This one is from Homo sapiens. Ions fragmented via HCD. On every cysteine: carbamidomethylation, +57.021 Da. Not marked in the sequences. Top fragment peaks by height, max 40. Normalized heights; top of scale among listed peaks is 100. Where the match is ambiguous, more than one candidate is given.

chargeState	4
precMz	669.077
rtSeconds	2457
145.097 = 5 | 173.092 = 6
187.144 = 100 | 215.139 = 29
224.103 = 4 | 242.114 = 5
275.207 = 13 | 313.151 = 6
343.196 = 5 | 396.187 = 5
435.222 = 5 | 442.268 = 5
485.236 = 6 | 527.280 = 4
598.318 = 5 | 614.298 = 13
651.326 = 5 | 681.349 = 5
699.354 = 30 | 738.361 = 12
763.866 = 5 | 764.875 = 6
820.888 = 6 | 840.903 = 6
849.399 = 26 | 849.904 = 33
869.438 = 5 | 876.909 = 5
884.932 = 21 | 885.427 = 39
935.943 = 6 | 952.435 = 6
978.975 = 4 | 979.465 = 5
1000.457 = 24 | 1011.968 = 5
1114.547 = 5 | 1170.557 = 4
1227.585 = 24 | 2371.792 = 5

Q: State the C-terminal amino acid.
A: K (lysine).

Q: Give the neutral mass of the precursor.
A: That works out to 2672.279 Da: (m/z − 1.00728) × 4.

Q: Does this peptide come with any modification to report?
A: No, nothing to report.

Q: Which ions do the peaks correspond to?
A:
int TA-CO 145.097
int TA 173.092
a2 187.144
b2 215.139
y2 275.207
b6-H2O 527.280
b7-H2O 598.318
y12++ 614.298
y6 651.326
y14++ 699.354
y7 738.361
y15++ 763.866
y16++ 820.888
y17-NH3++ 840.903
y17++ 849.399
y17++ 13C 849.904
y18++ 884.932
y8 885.427
y20++ 978.975
y9 1000.457
y11 1170.557
y12 1227.585

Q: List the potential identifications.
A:
#1 TLGTTAATSTAGNEGLGGIDFSSSSDKK: 99%